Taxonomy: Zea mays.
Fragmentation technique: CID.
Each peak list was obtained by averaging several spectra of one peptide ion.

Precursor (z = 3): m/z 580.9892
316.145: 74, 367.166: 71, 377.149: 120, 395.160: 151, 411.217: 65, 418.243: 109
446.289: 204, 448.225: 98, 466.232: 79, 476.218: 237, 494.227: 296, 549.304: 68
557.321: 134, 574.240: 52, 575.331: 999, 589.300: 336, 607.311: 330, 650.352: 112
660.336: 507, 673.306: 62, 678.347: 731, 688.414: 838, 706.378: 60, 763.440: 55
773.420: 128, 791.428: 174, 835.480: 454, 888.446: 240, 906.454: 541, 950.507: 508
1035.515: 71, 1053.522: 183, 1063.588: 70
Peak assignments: 446.289 is y4 | 575.331 is y5 | 688.414 is y6 | 835.480 is y7 | 418.243 is y7^2 | 950.507 is y8 | 1063.588 is y9 | 395.160 is b4 | 494.227 is b5 | 607.311 is b6 | 678.347 is b7 | 791.428 is b8 | 906.454 is b9 | 1053.522 is b10 | 557.321 is y5-H2O | 377.149 is b4-H2O | 476.218 is b5-H2O | 589.300 is b6-H2O | 660.336 is b7-H2O | 773.420 is b8-H2O | 888.446 is b9-H2O | 1035.515 is b10-H2O | 367.166 is a4 | 466.232 is a5 | 650.352 is a7 | 763.440 is a8 | 316.145 is internal ESV
ID: EAGHVLALDFIESVIK [firm, 99%]
Modifications: none
Molecular formula: C80H129N19O24
Calculated mass: 1739.9458 Da
Matched intensity: 95%
Order not shown by the fragments: E1-H4, S13-K16